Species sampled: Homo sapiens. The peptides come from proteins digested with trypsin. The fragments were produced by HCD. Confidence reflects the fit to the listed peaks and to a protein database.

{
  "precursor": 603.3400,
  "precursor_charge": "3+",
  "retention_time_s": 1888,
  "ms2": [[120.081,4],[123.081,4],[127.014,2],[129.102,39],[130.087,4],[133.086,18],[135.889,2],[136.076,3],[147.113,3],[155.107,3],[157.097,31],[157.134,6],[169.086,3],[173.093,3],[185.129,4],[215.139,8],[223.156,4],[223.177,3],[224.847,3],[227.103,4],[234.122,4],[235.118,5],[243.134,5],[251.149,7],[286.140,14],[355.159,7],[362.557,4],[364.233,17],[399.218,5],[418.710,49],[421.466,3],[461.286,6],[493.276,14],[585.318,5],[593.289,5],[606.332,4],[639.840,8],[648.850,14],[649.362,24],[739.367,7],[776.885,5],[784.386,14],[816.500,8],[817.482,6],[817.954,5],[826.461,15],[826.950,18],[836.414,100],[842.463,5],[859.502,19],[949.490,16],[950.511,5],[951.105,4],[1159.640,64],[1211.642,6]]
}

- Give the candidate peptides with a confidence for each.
  #1 [Carbamyl]-LELLHPIIPEQSTFK - 99%

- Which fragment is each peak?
  m/z 120.081: imm F
m/z 129.102: a1
m/z 130.087: y1-17
m/z 147.113: y1
m/z 157.097: b1
m/z 215.139: internal EL-28
m/z 223.156: internal LH-28
m/z 227.103: internal PE
m/z 235.118: internal HP
m/z 243.134: internal EL
m/z 251.149: internal LH
m/z 286.140: b2
m/z 355.159: internal PEQ
m/z 364.233: internal LLH
m/z 399.218: b3
m/z 418.710: y7^2
m/z 461.286: internal LLHP
m/z 493.276: internal ELLH
m/z 593.289: y5-17
m/z 639.840: y11-18^2
m/z 648.850: y11^2
m/z 649.362: b5
m/z 739.367: y6
m/z 817.954: y14-17^2
m/z 826.461: y14^2
m/z 836.414: y7
m/z 859.502: b7
m/z 949.490: y8
m/z 1159.640: y10

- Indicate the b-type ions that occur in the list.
  b1, b2, b3, b5 and b7.